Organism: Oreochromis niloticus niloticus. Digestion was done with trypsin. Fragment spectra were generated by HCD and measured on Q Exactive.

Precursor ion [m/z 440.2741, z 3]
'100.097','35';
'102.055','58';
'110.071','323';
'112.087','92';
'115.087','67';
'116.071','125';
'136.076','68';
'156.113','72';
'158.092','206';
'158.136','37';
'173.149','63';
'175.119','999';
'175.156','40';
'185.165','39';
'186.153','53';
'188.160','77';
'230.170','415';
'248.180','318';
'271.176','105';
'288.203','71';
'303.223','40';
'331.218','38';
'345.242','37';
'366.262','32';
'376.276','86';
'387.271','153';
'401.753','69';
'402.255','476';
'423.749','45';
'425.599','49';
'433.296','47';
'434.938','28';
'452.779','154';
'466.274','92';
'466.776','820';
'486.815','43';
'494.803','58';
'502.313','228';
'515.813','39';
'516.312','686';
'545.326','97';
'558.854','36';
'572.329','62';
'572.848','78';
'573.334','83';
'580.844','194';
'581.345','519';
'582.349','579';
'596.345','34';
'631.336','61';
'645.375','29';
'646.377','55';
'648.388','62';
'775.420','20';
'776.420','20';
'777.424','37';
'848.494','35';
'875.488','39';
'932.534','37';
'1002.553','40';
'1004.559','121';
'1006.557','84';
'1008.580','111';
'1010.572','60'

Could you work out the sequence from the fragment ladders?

Converting the precursor at m/z 440.2741 (3+) to neutral mass gives 1317.800 Da.

y series, read from the C-terminus, starting from water plus a proton (19.018):
y1 175.119: +156.101 = R
y2 288.203: +113.084 = L/I
y3 387.271: +99.068 = V
y4 516.312: +129.041 = E
y5 631.336: +115.024 = D
The gap from the last y ion to the whole peptide (MH+) is 687.47, which corresponds to a gap consistent with K(+229.16) + T, after taking off the terminal +229.16

So far the sequence reads [gap 687.47]DEVLR, with masses in place of the unread parts. L is written for L/I.

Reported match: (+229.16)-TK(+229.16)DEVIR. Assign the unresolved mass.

(+229.16)-TK(+229.16) weighs 687.469, for the gap of 687.47.
Whole peptide: calculated 1317.802 Da, measured 1317.800.

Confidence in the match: near certain
Annotated peaks: y1 (175.12), b4++ (466.78), y4 (516.31), b3++ (402.26), tag ion (230.17), y1-NH3 (158.09), y3 (387.27), y2-NH3 (271.18), imm(R-NH3) (112.09), b6++ (572.85), y2 (288.20), y5 (631.34), imm(E) (102.06), y6++ (494.80), a1 (303.22), b1 (331.22)